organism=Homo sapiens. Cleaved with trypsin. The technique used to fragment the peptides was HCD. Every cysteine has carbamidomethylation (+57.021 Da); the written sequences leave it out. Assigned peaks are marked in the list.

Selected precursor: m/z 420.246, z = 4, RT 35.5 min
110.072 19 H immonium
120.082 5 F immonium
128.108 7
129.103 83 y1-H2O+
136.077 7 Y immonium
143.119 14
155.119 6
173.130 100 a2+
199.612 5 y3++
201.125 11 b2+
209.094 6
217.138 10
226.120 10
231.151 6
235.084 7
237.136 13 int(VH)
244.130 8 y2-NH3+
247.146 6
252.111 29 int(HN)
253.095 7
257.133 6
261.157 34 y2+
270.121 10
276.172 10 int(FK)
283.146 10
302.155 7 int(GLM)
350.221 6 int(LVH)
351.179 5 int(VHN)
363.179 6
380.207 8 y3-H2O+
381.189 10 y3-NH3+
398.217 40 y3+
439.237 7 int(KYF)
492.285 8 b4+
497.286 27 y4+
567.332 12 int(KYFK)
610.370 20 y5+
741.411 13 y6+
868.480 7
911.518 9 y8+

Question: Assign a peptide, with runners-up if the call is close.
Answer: TVKYFKGLMLVHNK (high)

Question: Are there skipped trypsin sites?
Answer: 2 in total, after K3 and K6.